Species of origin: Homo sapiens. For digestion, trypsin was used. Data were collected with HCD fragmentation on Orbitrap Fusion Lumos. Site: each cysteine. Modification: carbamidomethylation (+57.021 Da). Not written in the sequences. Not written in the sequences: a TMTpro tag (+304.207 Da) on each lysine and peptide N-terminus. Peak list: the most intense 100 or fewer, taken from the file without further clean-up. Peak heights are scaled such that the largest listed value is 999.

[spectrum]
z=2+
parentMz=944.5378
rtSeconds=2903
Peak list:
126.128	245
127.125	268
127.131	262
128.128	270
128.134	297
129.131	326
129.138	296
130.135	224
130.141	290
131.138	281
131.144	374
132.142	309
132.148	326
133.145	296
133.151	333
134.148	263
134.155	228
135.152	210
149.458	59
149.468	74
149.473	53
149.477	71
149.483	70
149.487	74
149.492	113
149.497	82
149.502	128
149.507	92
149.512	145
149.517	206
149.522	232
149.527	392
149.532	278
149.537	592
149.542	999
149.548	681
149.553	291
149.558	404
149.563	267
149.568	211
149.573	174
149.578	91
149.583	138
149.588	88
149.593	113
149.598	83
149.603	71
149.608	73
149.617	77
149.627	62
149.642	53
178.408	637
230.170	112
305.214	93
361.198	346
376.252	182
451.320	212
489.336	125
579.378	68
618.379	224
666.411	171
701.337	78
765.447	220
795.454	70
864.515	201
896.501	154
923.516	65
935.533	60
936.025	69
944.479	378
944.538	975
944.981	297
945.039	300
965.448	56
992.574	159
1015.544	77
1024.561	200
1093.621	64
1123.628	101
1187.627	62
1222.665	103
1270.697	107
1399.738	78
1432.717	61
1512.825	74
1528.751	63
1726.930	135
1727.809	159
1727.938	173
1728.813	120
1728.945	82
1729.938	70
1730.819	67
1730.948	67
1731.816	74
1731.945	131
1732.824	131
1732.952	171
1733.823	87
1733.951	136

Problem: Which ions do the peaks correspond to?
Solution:
126.128: reporter ion
127.125: reporter ion
127.131: reporter ion
128.128: reporter ion
128.134: reporter ion
129.131: reporter ion
129.138: reporter ion
130.135: reporter ion
130.141: reporter ion
131.138: reporter ion
131.144: reporter ion
132.142: reporter ion
132.148: reporter ion
133.145: reporter ion
133.151: reporter ion
134.148: reporter ion
134.155: reporter ion
135.152: reporter ion
305.214: whole tag
376.252: b1
451.320: y1
489.336: b2
579.378: y2
618.379: b3
666.411: y3
765.447: b4
795.454: y4
864.515: b5
896.501: y5
935.533: precursor-H2O²⁺
944.538: precursor²⁺
945.039: precursor²⁺ isotope
992.574: b6
1024.561: y6
1093.621: b7
1123.628: y7
1222.665: b8
1270.697: y8
1399.738: y9
1512.825: y10

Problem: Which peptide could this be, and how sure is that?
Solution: ALEFVQTESQK, probability 0.99